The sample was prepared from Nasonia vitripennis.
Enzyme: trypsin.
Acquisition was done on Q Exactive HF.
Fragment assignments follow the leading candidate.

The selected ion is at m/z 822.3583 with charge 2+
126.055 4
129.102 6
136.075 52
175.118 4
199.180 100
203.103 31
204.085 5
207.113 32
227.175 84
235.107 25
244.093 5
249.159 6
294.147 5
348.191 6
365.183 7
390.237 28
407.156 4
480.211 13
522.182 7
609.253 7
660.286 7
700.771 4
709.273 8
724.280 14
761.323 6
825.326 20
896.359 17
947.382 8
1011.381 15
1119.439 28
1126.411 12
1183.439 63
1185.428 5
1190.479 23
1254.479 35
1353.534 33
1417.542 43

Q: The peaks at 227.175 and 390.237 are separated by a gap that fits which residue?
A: Here the gap is 163.062, a match for tyrosine (Y) with its residue mass of 163.063.

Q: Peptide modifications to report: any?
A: Yes, this peptide has oxidation on M14.

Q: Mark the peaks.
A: {"294.147": "y2", "365.183": "y3", "480.211": "y4", "609.253": "y5", "724.280": "y6", "825.326": "y7", "896.359": "y8", "1011.381": "y9", "1126.411": "y10", "1183.439": "y11", "1254.479": "y12", "1417.542": "y13", "709.273": "y13 2+", "227.175": "b2", "390.237": "b3", "129.102": "y1-H2O", "660.286": "y6-CH4SO", "761.323": "y7-CH4SO", "1119.439": "y11-CH4SO", "1190.479": "y12-CH4SO", "1353.534": "y13-CH4SO", "199.180": "a2", "207.113": "int(YA-CO)", "235.107": "int(YA)", "244.093": "int(AGD)", "348.191": "int(IYA)", "407.156": "int(YAGD)", "136.075": "imm(Y)"}

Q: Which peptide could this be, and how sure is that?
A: IIYAGDDATDEDAM(+15.99)K (0.99)

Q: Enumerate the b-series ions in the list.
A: b2 and b3.

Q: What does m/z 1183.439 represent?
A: It is y11 at m/z 1183.439: the last 11 residues (GDDATDEDAMK), charge 1+.

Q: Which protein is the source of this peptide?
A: Trehalose-6-phosphate synthase (100120006, A0A7M7IZH9), residues 709 to 723.